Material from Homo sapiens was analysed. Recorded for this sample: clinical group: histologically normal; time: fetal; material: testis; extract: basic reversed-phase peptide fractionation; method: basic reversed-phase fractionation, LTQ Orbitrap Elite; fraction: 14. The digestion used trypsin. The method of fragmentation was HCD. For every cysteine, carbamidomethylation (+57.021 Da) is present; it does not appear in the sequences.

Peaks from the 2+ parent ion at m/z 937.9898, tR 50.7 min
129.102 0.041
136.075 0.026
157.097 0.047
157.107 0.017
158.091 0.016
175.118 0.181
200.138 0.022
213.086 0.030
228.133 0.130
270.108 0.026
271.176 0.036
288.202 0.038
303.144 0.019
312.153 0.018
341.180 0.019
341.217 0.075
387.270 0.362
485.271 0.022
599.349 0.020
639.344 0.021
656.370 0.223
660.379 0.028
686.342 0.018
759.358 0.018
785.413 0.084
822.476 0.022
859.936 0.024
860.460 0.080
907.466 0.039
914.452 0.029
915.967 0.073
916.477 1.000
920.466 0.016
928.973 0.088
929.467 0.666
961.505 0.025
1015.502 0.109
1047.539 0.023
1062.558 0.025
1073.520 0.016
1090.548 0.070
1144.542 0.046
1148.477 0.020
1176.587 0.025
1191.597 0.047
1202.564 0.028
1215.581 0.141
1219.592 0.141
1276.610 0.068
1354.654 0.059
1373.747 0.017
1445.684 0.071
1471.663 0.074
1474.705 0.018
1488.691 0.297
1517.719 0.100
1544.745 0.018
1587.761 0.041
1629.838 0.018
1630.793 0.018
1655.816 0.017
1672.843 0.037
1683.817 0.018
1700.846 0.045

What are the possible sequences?
1. (carb)-LAIYRAETEEGPDVLR	99%

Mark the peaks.
175.118 y1
288.202 y2
387.270 y3
599.349 y5
656.370 y6
785.413 y7
914.452 y8
1015.502 y9
1144.542 y10
1215.581 y11
686.342 y12++
859.936 y15++
157.097 b1
228.133 b2
341.217 b3
660.379 b5
860.460 b7
961.505 b8
1090.548 b9
1219.592 b10
1276.610 b11
1488.691 b13
1587.761 b14
1700.846 b15
157.107 y1-H2O
158.091 y1-NH3
271.176 y2-NH3
485.271 y4-NH3
639.344 y6-NH3
1354.654 y12-NH3
1517.719 y13-NH3
759.358 y13-NH3++
1630.793 y14-NH3
1073.520 b9-NH3
1202.564 b10-NH3
1471.663 b13-NH3
1683.817 b15-NH3
129.102 a1
200.138 a2
1062.558 a9
1191.597 a10
1672.843 a15
928.973 precursor-H2O++
929.467 precursor-NH3++
213.086 PD internal
270.108 GPD internal
312.153 PDV internal
136.075 Y immonium

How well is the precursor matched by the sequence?
The deviation from the calculated m/z of 937.9840 is +6.2 ppm.

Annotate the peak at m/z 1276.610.
Ion: b11. m/z: 1276.610. Corresponds to the first 11 residues (LAIYRAETEEG), charge 1+.

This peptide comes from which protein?
Protein transport protein Sec23A (SEC23A, Q15436), residues 529 to 544.

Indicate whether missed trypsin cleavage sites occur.
Yes: after R5 (1 in all).